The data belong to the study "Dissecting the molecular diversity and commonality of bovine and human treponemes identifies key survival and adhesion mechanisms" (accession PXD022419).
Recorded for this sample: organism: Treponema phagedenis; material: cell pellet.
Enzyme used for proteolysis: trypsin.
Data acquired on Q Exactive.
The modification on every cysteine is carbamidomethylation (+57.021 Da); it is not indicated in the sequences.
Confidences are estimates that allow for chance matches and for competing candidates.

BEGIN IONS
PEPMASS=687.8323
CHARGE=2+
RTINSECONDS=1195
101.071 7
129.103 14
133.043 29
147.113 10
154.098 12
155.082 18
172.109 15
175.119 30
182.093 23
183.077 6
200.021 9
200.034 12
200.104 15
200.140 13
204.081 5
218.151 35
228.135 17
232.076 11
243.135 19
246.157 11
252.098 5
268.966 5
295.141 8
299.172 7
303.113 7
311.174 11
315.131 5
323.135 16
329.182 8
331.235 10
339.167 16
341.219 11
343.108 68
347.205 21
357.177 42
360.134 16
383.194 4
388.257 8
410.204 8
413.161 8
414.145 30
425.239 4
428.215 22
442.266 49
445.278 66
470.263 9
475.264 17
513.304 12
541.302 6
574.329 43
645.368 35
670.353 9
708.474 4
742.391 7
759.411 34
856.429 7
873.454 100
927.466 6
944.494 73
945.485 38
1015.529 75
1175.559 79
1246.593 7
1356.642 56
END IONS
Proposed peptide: QACAANNAVQTAR
Match probability: 0.99
PTMs: only the fixed ones; Mass error: +2.2 ppm; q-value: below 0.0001; Stretches of unproven order: none
Peak identities: 101.071 a1, 133.043 immonium C(cam), 172.109 a2, 175.119 y1, 182.093 b2-H2O, 183.077 b2-NH3, 200.104 b2, 200.140 int VQ-CO, 204.081 int AC-CO, 228.135 int VQ, 232.076 int AC, 246.157 y2, 299.172 int AVQ, 303.113 int ACA, 311.174 int VQT-H2O, 329.182 int VQT, 343.108 b3-NH3, 347.205 y3, 360.134 b3, 413.161 b4-H2O, 414.145 b4-NH3, 475.264 y4, 574.329 y5, 645.368 y6, 742.391 y7-NH3, 759.411 y7, 856.429 y8-NH3, 873.454 y8, 927.466 y9-NH3, 944.494 y9, 1015.529 y10, 1175.559 y11, 1246.593 y12